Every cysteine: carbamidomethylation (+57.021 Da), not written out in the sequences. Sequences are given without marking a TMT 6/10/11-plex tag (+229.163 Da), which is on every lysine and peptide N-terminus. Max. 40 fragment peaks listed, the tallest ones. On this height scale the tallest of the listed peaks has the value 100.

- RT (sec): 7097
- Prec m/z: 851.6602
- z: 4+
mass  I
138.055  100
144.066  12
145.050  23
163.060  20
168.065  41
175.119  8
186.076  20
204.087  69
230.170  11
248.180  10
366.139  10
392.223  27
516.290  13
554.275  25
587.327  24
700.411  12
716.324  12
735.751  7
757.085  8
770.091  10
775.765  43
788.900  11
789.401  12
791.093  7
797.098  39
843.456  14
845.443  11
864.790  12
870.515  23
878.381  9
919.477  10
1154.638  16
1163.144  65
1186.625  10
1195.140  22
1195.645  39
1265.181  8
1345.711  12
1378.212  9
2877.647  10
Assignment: NLRN(HexNAc2Hex5)M(ox)SNQLGLLAVNQR as its M+1 isotope
Assignment confidence: 90%
Chemical formula: C134[13C]4H237N32[15N]O63S; Intensity explained: 54%; Cleavages seen: 5 of 16; Source protein: Myeloperoxidase (MPO, P05164); Residues the ladder does not order: N1-L9, G10-L11, V14-Q16
Peak labels:
* 138.055 = ox HexNAc fragment
* 144.066 = ox HexNAc fragment
* 168.065 = ox HexNAc-2H2O
* 175.119 = y1+
* 186.076 = ox HexNAc-H2O
* 204.087 = ox HexNAc
* 230.170 = cleaved tag
* 366.139 = ox HexHexNAc
* 516.290 = y4+
* 587.327 = y5+
* 700.411 = y6+
* 797.098 = Y1+++
* 864.790 = Y2+++
* 870.515 = y8+
* 1195.140 = Y1++
* 1195.645 = Y1++ isotope

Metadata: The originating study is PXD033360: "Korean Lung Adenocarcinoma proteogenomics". The biological material was derived from Homo sapiens. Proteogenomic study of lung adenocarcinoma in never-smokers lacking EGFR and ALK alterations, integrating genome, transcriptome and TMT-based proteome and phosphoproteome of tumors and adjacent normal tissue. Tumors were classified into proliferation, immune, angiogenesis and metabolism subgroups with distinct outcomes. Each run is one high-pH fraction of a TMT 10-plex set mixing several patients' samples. Experimental condition: material: lung tissue; clinical group: never-smoker lung adenocarcinoma without EGFR or ALK alteration; extract: tryptic peptides, high-pH reversed-phase fraction, global proteome; fraction: 23. Protease for the digest: trypsin. Instrument = Q Exactive; fragmentation = HCD.